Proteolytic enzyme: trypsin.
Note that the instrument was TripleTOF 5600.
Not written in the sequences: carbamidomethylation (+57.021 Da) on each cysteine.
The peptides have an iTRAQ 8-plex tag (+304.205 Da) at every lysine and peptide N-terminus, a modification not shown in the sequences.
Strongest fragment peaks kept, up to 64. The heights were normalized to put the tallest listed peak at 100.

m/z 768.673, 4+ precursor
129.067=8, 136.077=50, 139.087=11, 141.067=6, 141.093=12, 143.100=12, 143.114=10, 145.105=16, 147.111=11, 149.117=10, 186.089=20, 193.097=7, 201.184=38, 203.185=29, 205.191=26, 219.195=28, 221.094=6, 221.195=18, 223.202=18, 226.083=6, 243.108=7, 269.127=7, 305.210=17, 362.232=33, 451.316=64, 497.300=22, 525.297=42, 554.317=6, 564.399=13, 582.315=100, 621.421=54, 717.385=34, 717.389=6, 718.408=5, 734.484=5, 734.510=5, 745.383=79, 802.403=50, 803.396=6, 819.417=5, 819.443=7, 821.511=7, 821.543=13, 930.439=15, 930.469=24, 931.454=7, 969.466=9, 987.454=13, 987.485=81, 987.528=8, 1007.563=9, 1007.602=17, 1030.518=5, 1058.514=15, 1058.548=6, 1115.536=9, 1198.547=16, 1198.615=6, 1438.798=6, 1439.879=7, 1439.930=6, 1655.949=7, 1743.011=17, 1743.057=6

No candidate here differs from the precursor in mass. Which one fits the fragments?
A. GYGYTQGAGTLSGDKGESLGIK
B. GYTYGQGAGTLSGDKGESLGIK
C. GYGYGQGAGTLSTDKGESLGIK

C
For the b and y ions, the match counts are 11 for A, 9 for B and 18 for C.

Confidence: almost certain, 99%
Fragment ions: 129.067 = internal GA, 136.077 = immonium Y, 186.089 = internal GQ, 243.108 = internal GQG, 305.210 = tag ion, 362.232 = b1+, 451.316 = y1+, 497.300 = a2+, 525.297 = b2+, 554.317 = a3+, 564.399 = y2+, 582.315 = b3+, 621.421 = y3+, 717.385 = a4+, 734.510 = y4+, 745.383 = b4+, 802.403 = b5+, 821.543 = y5+, 930.469 = b6+, 969.466 = b7-H2O+, 987.485 = b7+, 1007.602 = y7+, 1030.518 = a8+, 1058.514 = b8+, 1115.536 = b9+, 1439.879 = y8+, 1655.949 = y10+, 1743.011 = y11+